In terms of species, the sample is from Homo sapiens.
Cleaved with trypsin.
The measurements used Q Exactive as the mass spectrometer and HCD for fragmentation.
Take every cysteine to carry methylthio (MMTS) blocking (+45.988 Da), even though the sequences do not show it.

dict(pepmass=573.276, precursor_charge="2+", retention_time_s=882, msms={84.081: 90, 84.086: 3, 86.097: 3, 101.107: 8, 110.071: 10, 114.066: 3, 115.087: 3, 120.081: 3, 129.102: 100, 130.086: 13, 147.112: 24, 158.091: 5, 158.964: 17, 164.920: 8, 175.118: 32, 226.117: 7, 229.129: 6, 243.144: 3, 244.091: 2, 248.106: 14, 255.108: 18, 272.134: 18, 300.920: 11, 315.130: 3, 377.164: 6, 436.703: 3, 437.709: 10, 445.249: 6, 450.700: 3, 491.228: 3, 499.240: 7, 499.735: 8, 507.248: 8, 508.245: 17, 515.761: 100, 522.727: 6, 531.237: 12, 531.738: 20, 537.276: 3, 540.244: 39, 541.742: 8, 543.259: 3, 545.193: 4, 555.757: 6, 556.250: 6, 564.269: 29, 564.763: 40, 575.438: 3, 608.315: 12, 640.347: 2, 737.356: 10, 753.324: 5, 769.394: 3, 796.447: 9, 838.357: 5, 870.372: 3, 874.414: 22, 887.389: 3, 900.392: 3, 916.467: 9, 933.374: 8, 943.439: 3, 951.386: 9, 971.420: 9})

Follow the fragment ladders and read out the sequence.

The precursor appears at m/z 573.276 with charge 2+; its neutral mass is 1144.537 Da.

Reading the y ions from the C-terminus, with water plus a proton (19.018) as the start:
y1 175.118: +156.100 = R
y ion 537.276: +362.158 = a stretch of undetermined residues
y ion 608.315: +71.039 = A
y ion 737.356: +129.041 = E
y ion 874.414: +137.058 = H
Going from the last y ion to the whole peptide (MH+): 271.13 = a gap (could be D + R, in either order)

Reading the b ions from the N-terminus, with a proton (1.007) as the start:
b2 272.134: +271.127 = a gap (could be D + R, in either order)
b ion 753.324: +481.190 = a stretch of undetermined residues
b ion 900.392: +147.068 = F
Subtract the last b ion from the whole peptide (MH+, less water): 227.14 = a gap (could be A + R, or L/I + N, or Q + V, in either order)

The complement of y 537.276 lies 144.05 from b 753.324: a gap (could be G + S, in either order)
The complement of y 175.118 lies 71.04 from b 900.392: A

These steps get as far as {271.127}HEA{144.05}FAR, leaving the gaps open.

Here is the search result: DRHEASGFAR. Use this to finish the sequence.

DR accounts for the 271.127 gap (calc. 271.128).
SG accounts for the 144.05 gap (calc. 144.053).
The peptide's calculated mass is 1144.537 Da.

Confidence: 99%
Matched peaks: {"110.071": "imm(H)", "120.081": "imm(F)", "158.091": "y1-NH3", "175.118": "y1", "229.129": "y2-NH3", "255.108": "b2-NH3", "272.134": "b2", "377.164": "b7²⁺", "437.709": "y8²⁺", "450.700": "b8²⁺", "507.248": "y9-NH3²⁺", "515.761": "y9²⁺", "537.276": "y5", "564.269": "parent-H2O²⁺", "564.763": "parent-NH3²⁺", "608.315": "y6", "737.356": "y7", "753.324": "b7", "874.414": "y8", "900.392": "b8"}